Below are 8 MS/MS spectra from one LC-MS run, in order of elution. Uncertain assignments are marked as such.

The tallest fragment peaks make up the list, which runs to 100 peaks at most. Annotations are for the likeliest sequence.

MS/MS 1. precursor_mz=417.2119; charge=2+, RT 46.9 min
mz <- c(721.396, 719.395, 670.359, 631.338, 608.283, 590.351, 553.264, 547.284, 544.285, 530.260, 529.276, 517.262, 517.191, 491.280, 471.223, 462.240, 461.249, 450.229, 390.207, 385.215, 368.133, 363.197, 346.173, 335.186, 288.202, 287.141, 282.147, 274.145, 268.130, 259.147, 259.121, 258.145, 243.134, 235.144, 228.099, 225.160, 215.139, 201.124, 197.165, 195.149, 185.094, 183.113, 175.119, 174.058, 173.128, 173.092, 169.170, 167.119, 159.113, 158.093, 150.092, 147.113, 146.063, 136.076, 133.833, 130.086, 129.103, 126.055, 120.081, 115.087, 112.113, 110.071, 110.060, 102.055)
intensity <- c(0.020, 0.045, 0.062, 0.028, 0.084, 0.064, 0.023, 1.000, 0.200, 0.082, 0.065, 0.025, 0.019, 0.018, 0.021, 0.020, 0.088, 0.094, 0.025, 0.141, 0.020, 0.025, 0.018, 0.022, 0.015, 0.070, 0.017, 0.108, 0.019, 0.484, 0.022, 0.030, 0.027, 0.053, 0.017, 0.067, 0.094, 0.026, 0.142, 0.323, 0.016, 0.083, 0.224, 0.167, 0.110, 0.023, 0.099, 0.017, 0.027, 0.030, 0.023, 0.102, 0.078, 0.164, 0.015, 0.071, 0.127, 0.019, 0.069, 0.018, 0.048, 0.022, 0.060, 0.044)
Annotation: 175.119 [y1], 363.197 [y3], 450.229 [y4], 547.284 [y5], 274.145 [y5^2], 174.058 [b1], 287.141 [b2], 471.223 [b4], 158.093 [y1-17], 346.173 [y3-17], 529.276 [y5-18], 530.260 [y5-17], 146.063 [a1], 259.147 [a2], 385.215 [p-64^2]
Peptide matches:
1. [Delta:H(2)C(2)]-M[Oxidation]LPSTSR | 90%
Calculated mass: 832.4113 Da | Matched intensity: 48% | Order not shown by the fragments: T5-S6

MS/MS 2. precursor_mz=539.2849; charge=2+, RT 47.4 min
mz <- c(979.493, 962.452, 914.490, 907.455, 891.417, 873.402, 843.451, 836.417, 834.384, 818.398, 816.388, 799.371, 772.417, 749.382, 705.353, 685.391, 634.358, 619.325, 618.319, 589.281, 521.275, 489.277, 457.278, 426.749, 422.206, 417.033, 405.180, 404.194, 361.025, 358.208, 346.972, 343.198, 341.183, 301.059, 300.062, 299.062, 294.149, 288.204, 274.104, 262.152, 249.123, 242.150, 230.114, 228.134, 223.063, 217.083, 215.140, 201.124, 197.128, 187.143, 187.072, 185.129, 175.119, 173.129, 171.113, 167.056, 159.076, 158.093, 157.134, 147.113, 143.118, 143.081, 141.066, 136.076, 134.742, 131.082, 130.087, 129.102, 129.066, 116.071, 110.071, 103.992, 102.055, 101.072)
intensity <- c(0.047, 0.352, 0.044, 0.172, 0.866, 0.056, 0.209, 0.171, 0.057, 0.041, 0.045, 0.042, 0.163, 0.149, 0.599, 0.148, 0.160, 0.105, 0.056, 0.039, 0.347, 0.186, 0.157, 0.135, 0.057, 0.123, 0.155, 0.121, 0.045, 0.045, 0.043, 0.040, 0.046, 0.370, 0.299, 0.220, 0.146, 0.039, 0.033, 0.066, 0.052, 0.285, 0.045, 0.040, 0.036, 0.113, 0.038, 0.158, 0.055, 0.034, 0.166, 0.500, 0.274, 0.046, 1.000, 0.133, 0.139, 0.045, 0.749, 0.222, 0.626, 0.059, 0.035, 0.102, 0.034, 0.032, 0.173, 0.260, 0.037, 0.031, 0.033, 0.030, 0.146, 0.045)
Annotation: 147.113 [y1], 294.149 [y2], 422.206 [y3], 521.275 [y4], 634.358 [y5], 749.382 [y6], 836.417 [y7], 907.455 [y8], 171.113 [b2], 242.150 [b3], 129.102 [y1-18], 130.087 [y1-17], 358.208 [y3-64], 404.194 [y3-18], 405.180 [y3-17], 457.278 [y4-64], 685.391 [y6-64], 772.417 [y7-64], 818.398 [y7-18], 914.490 [y9-64], 143.118 [a2], 230.114 [AAS internal], 274.104 [ASN[Deamidated] internal], 101.072 [imm(Q)]
Peptide matches:
1. VAASN[Deamidated]IVQM[Oxidation]K | 99%
Calculated mass: 1076.5536 Da | Matched intensity: 40% | Order not shown by the fragments: V1-A2

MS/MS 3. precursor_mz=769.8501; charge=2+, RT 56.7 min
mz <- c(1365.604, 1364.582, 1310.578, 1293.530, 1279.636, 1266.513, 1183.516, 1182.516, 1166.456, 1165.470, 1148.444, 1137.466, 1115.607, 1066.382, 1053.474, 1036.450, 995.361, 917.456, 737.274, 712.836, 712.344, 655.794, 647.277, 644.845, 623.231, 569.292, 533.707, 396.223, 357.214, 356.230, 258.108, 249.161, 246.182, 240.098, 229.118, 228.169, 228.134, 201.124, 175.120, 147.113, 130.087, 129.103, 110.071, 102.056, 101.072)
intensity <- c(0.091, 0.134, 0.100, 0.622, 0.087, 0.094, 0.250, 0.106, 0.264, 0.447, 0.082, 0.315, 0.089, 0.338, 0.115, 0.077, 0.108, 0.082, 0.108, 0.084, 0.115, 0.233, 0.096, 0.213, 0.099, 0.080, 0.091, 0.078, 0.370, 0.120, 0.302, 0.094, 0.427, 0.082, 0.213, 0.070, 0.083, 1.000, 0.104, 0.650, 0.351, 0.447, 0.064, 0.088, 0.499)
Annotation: 147.113 [y1], 246.182 [y2], 1053.474 [y9], 1182.516 [y10], 1310.578 [y11], 655.794 [y11^2], 712.344 [y12^2], 229.118 [b2], 737.274 [b6], 995.361 [b8], 1066.382 [b9], 1165.470 [b10], 1293.530 [b11], 129.103 [y1-18], 130.087 [y1-17], 228.169 [y2-18], 356.230 [y3-18], 357.214 [y3-17], 1036.450 [y9-17], 647.277 [y11-17^2], 1148.444 [b10-17], 201.124 [a2], 1137.466 [a10], 228.134 [VQ internal], 240.098 [QE-18 internal], 258.108 [QE internal], 101.072 [imm(Q)], 102.056 [imm(E)]
Peptide matches:
1. DIQENDEEAVQVK + a sodium ion in place of a proton (+21.982 Da) (site open) | 90%

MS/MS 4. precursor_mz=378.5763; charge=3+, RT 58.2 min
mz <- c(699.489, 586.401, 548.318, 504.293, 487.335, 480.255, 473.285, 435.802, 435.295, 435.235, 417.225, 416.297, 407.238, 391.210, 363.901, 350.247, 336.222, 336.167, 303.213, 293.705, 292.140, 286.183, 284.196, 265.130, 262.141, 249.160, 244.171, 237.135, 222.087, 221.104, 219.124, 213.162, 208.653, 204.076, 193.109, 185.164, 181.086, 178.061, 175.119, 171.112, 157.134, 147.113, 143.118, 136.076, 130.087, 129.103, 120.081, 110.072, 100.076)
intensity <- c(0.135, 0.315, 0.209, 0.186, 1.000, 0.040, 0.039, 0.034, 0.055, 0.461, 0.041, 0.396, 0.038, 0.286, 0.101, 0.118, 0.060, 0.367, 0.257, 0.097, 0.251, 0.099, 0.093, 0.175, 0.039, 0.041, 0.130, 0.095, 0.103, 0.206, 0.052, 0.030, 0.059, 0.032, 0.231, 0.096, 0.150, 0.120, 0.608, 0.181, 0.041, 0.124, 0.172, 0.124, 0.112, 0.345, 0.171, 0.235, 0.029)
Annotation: 175.119 [y1], 303.213 [y2], 416.297 [y3], 208.653 [y3^2], 487.335 [y4], 244.171 [y4^2], 586.401 [y5], 293.705 [y5^2], 699.489 [y6], 350.247 [y6^2], 435.295 [y8^2], 336.222 [y9^3], 265.130 [b2], 336.167 [b3], 435.235 [b4], 548.318 [b5], 417.225 [b4-18], 100.076 [a1], 237.135 [a2], 407.238 [a4], 143.118 [AV-28 internal], 171.112 [AV internal], 185.164 [VL-28 internal], 213.162 [VL internal], 284.196 [AVL internal], 110.072 [imm(H)]
Peptide matches:
1. [Delta:H(2)C(2)]-THAVLVALKR | 90%
Calculated mass: 1132.7081 Da | Matched intensity: 65% | Order not shown by the fragments: none

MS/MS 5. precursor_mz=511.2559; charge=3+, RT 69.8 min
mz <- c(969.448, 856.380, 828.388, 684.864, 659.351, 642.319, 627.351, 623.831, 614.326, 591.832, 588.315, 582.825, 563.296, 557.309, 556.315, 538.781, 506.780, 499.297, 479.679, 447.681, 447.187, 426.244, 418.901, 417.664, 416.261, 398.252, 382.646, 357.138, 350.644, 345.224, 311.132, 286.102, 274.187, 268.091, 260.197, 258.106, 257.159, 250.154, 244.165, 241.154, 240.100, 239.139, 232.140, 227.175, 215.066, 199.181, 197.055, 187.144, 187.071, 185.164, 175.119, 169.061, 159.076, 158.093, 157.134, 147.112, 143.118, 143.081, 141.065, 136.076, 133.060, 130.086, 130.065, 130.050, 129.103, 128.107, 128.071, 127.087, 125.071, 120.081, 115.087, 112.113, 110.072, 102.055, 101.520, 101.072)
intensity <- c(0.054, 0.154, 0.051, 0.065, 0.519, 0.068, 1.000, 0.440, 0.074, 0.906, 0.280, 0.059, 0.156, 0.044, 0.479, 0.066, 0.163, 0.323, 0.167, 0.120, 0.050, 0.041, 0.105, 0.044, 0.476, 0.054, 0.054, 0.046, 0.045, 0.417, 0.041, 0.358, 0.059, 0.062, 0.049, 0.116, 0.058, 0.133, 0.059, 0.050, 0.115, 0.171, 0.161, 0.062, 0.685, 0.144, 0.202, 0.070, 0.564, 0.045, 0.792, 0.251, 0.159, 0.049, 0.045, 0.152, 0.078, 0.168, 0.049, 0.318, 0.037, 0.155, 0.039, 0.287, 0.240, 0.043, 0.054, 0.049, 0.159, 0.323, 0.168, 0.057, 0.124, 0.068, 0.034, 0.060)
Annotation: 175.119 [y1], 274.187 [y2], 345.224 [y3], 416.261 [y4], 563.296 [y5], 538.781 [y9^2], 588.315 [y10^2], 623.831 [y11^2], 659.351 [y12^2], 215.066 [b2], 286.102 [b3], 357.138 [b4], 856.380 [b8], 158.093 [y1-17], 257.159 [y2-17], 398.252 [y4-18], 499.297 [y5-64], 506.780 [y9-64^2], 556.315 [y10-64^2], 591.832 [y11-64^2], 627.351 [y12-64^2], 197.055 [b2-18], 268.091 [b3-18], 187.071 [a2], 258.106 [a3], 828.388 [a8], 115.087 [AA-28 internal], 143.081 [AA internal], 102.055 [imm(E)]
Peptide matches:
1. [Acetyl]-GDAAVRDELM[Oxidation]AAVR | 85%
Calculated mass: 1530.7460 Da | Matched intensity: 65% | Order not shown by the fragments: G1-D2, R6-E8

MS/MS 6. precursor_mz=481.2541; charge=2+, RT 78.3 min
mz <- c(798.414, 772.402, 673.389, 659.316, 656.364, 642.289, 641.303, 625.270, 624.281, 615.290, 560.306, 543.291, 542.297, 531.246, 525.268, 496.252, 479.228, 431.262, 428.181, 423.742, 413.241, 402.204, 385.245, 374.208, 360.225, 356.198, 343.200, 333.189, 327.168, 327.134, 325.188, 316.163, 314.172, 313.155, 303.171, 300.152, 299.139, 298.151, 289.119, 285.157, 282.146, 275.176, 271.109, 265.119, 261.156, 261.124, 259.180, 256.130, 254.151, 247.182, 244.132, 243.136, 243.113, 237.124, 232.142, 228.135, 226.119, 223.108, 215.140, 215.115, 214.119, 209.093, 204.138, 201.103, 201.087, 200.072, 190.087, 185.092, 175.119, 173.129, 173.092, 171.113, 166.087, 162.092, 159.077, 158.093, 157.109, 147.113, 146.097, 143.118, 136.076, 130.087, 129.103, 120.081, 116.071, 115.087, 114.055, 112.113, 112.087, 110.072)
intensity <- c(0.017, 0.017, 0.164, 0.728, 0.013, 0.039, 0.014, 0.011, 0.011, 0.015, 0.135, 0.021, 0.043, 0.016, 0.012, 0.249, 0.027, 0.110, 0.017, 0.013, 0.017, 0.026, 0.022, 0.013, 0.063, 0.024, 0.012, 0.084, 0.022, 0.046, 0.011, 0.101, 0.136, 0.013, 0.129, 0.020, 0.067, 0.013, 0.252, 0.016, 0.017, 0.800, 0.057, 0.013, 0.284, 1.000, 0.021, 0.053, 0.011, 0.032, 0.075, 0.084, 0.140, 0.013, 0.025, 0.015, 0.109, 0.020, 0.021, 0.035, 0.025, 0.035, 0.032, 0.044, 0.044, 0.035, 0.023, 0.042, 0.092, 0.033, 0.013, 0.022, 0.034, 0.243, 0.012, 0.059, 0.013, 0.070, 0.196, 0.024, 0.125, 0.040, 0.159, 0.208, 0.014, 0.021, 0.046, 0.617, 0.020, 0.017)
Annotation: 147.113 [y1], 261.156 [y2], 360.225 [y3], 431.262 [y4], 560.306 [y5], 673.389 [y6], 289.119 [b2], 402.204 [b3], 531.246 [b4], 129.103 [y1-18], 130.087 [y1-17], 244.132 [y2-17], 343.200 [y3-17], 542.297 [y5-18], 656.364 [y6-17], 271.109 [b2-18], 114.055 [a1], 261.124 [a2], 374.208 [a3], 285.157 [AVN internal], 314.172 [LEA internal], 413.241 [LEAV internal], 120.081 [imm(F)]
Peptide matches:
1. [Delta:H(2)C(2)]-DFLEAVNK | 80%

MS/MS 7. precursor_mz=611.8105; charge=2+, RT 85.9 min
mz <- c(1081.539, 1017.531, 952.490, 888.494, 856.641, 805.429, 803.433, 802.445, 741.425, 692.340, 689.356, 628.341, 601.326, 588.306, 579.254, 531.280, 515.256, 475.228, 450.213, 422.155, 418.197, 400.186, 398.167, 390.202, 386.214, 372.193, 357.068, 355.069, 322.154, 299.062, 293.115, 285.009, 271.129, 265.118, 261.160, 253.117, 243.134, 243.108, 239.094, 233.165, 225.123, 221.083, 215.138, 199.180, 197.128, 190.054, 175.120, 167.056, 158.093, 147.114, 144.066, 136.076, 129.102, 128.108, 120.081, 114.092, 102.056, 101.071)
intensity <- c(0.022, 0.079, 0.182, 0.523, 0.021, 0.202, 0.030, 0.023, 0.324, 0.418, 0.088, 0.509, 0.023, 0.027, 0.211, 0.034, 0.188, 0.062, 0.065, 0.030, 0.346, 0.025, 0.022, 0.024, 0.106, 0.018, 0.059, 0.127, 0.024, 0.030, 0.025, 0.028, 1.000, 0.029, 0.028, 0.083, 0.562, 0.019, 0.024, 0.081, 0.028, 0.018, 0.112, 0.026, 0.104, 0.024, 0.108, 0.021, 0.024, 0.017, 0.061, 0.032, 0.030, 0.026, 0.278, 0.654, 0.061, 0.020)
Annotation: 175.120 [y1], 322.154 [y2], 450.213 [y3], 579.254 [y4], 692.340 [y5], 805.429 [y6], 952.490 [y7], 1081.539 [y8], 271.129 [b2], 418.197 [b3], 531.280 [b4], 158.093 [y1-17], 386.214 [y3-64], 515.256 [y4-64], 628.341 [y5-64], 741.425 [y6-64], 888.494 [y7-64], 1017.531 [y8-64], 253.117 [b2-18], 400.186 [b3-18], 114.092 [a1], 243.134 [a2], 390.202 [a3], 233.165 [FI-28 internal], 261.160 [FI internal], 101.071 [imm(Q)], 102.056 [imm(E)], 120.081 [imm(F)]
Peptide matches:
1. [Acetyl]-VEFILEQM[Oxidation]R | 85%
Calculated mass: 1221.6064 Da | Matched intensity: 84% | Order not shown by the fragments: none

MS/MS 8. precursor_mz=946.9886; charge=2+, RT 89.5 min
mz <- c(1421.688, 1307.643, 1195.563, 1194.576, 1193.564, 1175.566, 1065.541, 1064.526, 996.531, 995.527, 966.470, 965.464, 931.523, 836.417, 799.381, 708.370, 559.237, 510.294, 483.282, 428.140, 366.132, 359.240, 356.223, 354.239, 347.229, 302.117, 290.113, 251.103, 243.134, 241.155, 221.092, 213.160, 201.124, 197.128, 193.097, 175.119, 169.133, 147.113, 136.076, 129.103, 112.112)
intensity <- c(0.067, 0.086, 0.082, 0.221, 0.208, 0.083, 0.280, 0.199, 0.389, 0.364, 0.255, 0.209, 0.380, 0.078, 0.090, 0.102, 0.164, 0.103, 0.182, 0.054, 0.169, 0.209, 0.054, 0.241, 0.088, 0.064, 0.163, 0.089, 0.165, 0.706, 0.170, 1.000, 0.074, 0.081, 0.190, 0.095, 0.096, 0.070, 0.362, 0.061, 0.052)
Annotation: 147.113 [y1], 347.229 [y3], 510.294 [y4], 995.527 [y9], 241.155 [b2], 354.239 [b3], 483.282 [b4], 799.381 [b7], 129.103 [y1-18], 931.523 [y9-64], 213.160 [a2], 169.133 [VP-28 internal], 197.128 [VP internal], 201.124 [SL internal], 243.134 [LE internal], 251.103 [YS internal], 302.117 [PGM[Oxidation] internal], 136.076 [imm(Y)], 996.531 [y9+i]
Peptide matches:
1. [Delta:H(2)C(2)]-TILESNDVPGM[Oxidation]LAYSLK | 75%
2. [Delta:H(2)C(2)]-TILESNDVP[Oxidation]GMLAYSLK | 15%
The fragments leave the site open.

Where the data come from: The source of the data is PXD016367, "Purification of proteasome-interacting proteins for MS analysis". Sample species: Homo sapiens. Formaldehyde cross-linking, lysis with bortezomib, anti-FLAG agarose pull-down, 3xFLAG peptide elution, decrosslinking in LDS buffer, short SDS-PAGE, in-gel trypsin digestion, LC-MS/MS on Q Exactive. Experimental condition: strain: HCT116; material: cells; genotype: PSMD6-EGFP-3xFLAG knock-in (homozygous); treatment: formaldehyde cross-linking 0.2%; extract: anti-FLAG pull-down, FLAG peptide elution. Enzyme used for proteolysis: trypsin. Acquisition details: instrument Q Exactive, fragmentation HCD.